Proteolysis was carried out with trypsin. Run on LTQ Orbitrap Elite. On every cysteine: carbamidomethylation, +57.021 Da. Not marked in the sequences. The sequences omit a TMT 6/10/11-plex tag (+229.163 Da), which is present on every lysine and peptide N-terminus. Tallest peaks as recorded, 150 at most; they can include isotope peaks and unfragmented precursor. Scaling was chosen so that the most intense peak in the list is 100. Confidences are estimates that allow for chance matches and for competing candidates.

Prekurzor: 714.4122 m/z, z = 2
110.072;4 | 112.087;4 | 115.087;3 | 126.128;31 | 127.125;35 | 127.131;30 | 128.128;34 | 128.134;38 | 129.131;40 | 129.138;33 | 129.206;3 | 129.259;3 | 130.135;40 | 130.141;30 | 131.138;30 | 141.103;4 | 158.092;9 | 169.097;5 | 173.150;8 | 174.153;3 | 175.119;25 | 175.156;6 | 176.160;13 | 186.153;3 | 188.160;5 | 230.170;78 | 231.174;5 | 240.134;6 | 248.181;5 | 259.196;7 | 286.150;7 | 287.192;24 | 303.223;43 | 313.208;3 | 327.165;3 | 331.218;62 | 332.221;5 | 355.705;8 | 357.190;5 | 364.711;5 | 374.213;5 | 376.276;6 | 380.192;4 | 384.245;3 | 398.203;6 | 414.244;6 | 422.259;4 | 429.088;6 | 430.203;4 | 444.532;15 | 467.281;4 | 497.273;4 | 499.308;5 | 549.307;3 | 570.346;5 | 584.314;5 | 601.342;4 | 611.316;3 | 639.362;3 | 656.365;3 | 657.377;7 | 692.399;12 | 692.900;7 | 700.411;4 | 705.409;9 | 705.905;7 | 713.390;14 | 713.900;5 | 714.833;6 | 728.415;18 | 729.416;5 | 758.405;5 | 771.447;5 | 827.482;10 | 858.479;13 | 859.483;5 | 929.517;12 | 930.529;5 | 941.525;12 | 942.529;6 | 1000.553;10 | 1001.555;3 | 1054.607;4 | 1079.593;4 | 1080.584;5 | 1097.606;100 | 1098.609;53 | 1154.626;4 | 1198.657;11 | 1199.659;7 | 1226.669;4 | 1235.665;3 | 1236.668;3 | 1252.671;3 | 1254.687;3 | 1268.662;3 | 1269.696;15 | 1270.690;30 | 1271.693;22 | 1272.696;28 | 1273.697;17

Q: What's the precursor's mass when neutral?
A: From (m/z − 1.00728) × 2 we get 1426.810 Da.

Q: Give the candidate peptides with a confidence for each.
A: TPAASAVNLAGAR (very strong)

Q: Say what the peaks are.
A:
ion	m/z
immonium R-17	112.087
tag reporter	126.128
tag reporter	127.125
tag reporter	127.131
tag reporter	128.128
tag reporter	128.134
tag reporter	129.131
tag reporter	129.138
tag reporter	130.135
tag reporter	130.141
tag reporter	131.138
int. PA-28	141.103
y1-17	158.092
int. PA	169.097
y1	175.119
cleaved tag	230.170
cleaved tag isotope	231.174
int. PAA	240.134
y3-17	286.150
a1	303.223
int. PAAS	327.165
b1	331.218
b1 isotope	332.221
y4-17	357.190
y4	374.213
int. PAASA	398.203
int. PAASAV	497.273
b3	499.308
y12^2	549.307
b4	570.346
y6-17	584.314
y6	601.342
b5-18	639.362
b5	657.377
y7	700.411
precursor-18^2	705.409
precursor-18^2 isotope	705.905
b6	728.415
b6 isotope	729.416
y8	771.447
b7	827.482
y9	858.479
y9 isotope	859.483
y10	929.517
b8	941.525
b8 isotope	942.529
y11	1000.553
y11 isotope	1001.555
b9	1054.607
y12-18	1079.593
y12-17	1080.584
y12	1097.606
y12 isotope	1098.609
b12-17	1236.668

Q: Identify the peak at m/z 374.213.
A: What appears at m/z 374.213 is y4, namely the last 4 residues (AGAR), charge 1+.

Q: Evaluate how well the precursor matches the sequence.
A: Error in ppm: +0.2 (calculated m/z 714.4120).